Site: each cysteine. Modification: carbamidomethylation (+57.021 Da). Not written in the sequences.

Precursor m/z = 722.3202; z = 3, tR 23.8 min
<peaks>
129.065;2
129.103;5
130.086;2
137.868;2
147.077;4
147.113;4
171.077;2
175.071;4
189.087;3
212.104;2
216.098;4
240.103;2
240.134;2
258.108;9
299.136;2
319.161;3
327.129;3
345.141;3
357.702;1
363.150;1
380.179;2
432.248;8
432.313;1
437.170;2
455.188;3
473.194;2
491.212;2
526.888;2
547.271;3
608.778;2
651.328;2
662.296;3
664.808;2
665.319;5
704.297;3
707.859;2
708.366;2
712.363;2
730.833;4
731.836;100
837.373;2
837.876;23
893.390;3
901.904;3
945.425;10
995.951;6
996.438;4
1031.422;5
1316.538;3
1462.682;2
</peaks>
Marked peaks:
147.113	y1+ +K
319.161	y3+ +GD
432.248	y4+ +L
547.271	y5+ +D
662.296	y6+ +D
1462.682	y13+
731.836	y13++
837.876	y15++ +PD
901.904	y16++ +Q
945.425	y17++ +S
995.951	y18++ +T
175.071	b2+ +SS
363.150	b4+ +TS
491.212	b5+ +Q
129.103	y1-H2O+
130.086	y1-NH3+
893.390	y16-NH3++
258.108	b3-H2O+
345.141	b4-H2O+
473.194	b5-H2O+
147.077	a2+
171.077	internal ST-H2O
189.087	internal ST
216.098	internal SQ
Hits:
1) SSTSQPDPRTETSEDDLGDK	almost certain
Mods: none
Calculated monoisotopic mass: 2163.9404 Da
Error: -0.7 ppm
Share of listed intensity explained: 77%
From protein: Receptor expression-enhancing protein 2 (Reep2, Q8VCD6)
Protein positions: 198-217
Precursor neutral mass: 2163.939 Da

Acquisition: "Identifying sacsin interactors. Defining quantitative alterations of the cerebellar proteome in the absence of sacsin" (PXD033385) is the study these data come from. Organisms in this study: Homo sapiens and Mus musculus. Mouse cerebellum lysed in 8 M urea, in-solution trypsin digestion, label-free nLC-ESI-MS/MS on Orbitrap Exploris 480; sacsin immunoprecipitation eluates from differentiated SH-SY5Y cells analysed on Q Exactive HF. Sample conditions: strain: C57BL/6; material: cerebellum; genotype: Sacs knockout; extract: whole tissue lysate (8 M urea); method: Orbitrap Exploris 480. Peptides were generated by digestion with trypsin. Fragmentation method: HCD.